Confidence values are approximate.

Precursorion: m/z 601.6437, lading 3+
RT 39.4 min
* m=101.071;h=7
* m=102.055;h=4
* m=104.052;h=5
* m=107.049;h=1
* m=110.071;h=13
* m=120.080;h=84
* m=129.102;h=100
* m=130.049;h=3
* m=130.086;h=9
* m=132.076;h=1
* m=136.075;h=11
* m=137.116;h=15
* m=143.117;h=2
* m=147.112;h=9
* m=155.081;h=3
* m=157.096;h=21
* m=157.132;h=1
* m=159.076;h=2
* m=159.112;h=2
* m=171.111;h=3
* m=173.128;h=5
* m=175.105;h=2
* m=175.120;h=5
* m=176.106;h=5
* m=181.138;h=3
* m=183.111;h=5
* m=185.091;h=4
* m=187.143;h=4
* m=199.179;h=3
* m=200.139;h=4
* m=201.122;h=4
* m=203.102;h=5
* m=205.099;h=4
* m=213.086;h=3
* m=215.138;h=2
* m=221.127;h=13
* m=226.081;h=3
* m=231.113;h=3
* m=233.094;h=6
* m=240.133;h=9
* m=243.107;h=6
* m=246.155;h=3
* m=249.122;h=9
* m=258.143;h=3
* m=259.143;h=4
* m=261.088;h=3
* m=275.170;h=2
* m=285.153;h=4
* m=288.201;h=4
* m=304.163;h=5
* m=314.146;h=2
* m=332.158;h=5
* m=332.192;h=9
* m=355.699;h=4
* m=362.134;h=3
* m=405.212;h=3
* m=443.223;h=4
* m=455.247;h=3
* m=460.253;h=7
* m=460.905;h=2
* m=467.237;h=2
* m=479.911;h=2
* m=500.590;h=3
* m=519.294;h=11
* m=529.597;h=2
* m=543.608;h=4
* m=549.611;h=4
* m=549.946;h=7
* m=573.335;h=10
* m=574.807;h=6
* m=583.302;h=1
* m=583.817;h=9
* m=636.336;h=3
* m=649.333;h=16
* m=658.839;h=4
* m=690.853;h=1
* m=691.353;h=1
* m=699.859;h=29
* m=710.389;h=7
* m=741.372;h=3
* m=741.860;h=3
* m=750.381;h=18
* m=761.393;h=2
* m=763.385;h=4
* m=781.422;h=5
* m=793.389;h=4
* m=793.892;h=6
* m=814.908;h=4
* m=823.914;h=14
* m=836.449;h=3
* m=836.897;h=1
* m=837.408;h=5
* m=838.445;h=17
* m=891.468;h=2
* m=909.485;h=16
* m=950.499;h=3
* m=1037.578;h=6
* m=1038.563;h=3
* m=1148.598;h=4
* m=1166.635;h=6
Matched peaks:
ion	m/z
y(1) +K	147.112
y(3) +GA	275.170
y(4) +G	332.192
y(5) +Q	460.253
y(6) +L	573.335
y(7) +H	710.389
y(7)^2	355.699
y(8) +A	781.422
y(9) +G	838.445
y(10) +A	909.485
y(10)^2	455.247
y(11) +K	1037.578
y(11)^2	519.294
y(12) +E	1166.635
y(12)^2	583.817
y(13)^2 +M	649.333
y(14)^2 +T	699.859
y(15)^2 +T	750.381
y(15)^3	500.590
y(16)^2 +F	823.914
y(16)^3	549.611
b(2) +GV	157.096
b(3) +F	304.163
b(4) +T	405.212
b(16)^2	793.389
y(1)-17	130.086
y(2)-18	200.139
y(2)-17	201.122
y(3)-17	258.143
y(5)-17	443.223
y(12)-18^2	574.807
y(14)-18^2	690.853
y(15)-18^2	741.372
y(16)-18^2	814.908
a(2)	129.102
internal TT-28	175.105
internal TT-18	185.091
internal TT	203.102
internal TM-28	205.099
internal FT-28	221.127
internal FT-18	231.113
internal TM	233.094
internal QGG	243.107
internal FT	249.122
internal ME	261.088
internal QGGA	314.146
internal TME	362.134
immonium Q	101.071
immonium E	102.055
immonium M	104.052
immonium H	110.071
immonium F	120.080
y(16)^3 M+1	549.946
y(14)-18^2 M+1	691.353
b(16)^2 M+1	793.892
Putative peptide: GVFTTMEKAGAHLQGGAK
Conf.: almost certain, 99%
PTMs: none
Chemical formula: C78H127N23O24S
Share of listed intensity explained: 78%
Source protein: Glyceraldehyde-3-phosphate dehydrogenase (GAPDH, P04406)
Position in protein: 100-117
Taxon: Homo sapiens
Residues the ladder does not order: G1-V2

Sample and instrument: Material from Homo sapiens was analysed. The sample: material: cell lysate; method: SILAC, Q Exactive; silac pair: MCF-10A vs MCF-7. The fragmentation method was HCD.